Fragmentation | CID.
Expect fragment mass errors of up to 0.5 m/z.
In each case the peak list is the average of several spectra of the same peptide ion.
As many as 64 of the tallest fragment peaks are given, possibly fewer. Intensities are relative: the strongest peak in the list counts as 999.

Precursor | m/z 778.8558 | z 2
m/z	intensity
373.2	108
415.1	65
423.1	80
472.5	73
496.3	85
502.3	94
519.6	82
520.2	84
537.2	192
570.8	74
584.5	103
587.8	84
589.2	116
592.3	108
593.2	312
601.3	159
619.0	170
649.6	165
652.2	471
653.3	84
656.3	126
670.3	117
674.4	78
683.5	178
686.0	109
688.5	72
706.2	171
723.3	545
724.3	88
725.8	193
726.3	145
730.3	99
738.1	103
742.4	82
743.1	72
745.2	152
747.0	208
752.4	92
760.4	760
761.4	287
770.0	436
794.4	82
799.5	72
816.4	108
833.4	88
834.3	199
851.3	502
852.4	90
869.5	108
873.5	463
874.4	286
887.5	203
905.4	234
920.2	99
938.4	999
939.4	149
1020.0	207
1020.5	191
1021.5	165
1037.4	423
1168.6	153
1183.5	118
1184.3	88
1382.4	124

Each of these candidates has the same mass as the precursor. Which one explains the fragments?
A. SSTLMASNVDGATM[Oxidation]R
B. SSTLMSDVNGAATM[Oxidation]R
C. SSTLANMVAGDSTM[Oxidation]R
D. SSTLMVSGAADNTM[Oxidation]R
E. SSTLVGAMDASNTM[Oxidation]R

Choice D, SSTLMVSGAADNTM[Oxidation]R.

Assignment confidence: confident, 99%
Annotation: 423.1 = y3+ | 537.2 = y4+ | 652.2 = y5+ | 723.3 = y6+ | 794.4 = y7+ | 851.3 = y8+ | 938.4 = y9+ | 1037.4 = y10+ | 520.2 = b5+ | 834.3 = b9+ | 905.4 = b10+ | 1020.5 = b11+ | 601.3 = b6-H2O+ | 745.2 = b8-H2O+ | 816.4 = b9-H2O+ | 706.2 = b7+ or y6-NH3+ | 1382.4 = b14+ or y13+ | 770.0 = p-H2O++ | 653.3 = y5+ iso1 | 724.3 = y6+ iso1 | 852.4 = y8+ iso1 | 939.4 = y9+ iso1